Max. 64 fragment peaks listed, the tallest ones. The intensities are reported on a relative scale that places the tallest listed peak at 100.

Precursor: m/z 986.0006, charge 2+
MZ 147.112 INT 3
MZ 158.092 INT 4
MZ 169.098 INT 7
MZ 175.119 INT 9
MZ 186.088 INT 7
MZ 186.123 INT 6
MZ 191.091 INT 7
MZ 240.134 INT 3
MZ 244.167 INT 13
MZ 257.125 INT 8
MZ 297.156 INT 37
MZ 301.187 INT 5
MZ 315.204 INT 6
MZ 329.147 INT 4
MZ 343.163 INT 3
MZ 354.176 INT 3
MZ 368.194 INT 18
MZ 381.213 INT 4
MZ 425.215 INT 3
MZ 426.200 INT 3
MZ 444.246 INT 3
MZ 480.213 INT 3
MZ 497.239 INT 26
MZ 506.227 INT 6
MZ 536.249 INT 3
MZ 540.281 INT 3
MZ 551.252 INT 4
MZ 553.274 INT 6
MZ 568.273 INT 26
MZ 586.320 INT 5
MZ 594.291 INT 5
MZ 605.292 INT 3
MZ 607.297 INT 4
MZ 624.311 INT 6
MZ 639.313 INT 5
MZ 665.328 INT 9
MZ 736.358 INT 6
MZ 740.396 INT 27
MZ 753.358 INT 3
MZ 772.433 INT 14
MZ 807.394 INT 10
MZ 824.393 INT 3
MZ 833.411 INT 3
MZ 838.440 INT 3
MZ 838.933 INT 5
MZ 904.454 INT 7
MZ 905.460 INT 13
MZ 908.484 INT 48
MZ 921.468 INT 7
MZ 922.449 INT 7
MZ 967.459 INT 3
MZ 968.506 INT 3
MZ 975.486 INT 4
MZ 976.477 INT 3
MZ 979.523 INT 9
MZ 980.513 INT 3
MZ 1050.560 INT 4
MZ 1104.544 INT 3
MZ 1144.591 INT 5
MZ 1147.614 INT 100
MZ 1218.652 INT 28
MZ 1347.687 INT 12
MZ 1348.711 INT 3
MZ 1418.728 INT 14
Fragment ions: 147.112 is y1, 158.092 is a2, 169.098 is AP internal, 186.088 is b2, 240.134 is AAP internal, 244.167 is y2, 257.125 is b3, 297.156 is PAQ internal, 315.204 is y3, 329.147 is QAE internal, 354.176 is b4, 368.194 is APAQ internal, 425.215 is b5, 426.200 is PAQE internal, 444.246 is y4, 497.239 is PAQAE internal, 536.249 is b6-NH3, 553.274 is b6, 568.273 is PAQAEA internal, 594.291 is PAPAQE internal, 624.311 is b7, 740.396 is y7, 753.358 is b8, 824.393 is b9, 908.484 is y9, 979.523 is y10, 1050.560 is y11, 1147.614 is y12, 1218.652 is y13, 1347.687 is y14, 1418.728 is y15
Call: (cam)-GAAPAQAEAPAAPAPAQEAPK [more likely than not]

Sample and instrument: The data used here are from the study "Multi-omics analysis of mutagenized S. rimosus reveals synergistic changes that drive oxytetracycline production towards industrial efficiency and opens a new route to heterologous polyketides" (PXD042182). The sample material stems from Streptomyces rimosus subsp. rimosus. Glass-bead lysis in ammonium bicarbonate, trifluoroethanol, DTT/iodoacetamide, trypsin digestion, SepPak cleanup; nanoLC C18 67 min gradient on Q Exactive Plus, data-dependent top 10 HCD; MaxQuant label-free quantification. Sample conditions: material: cells. Digestion was done with trypsin. Note that fragments of known charge are reported as if singly charged.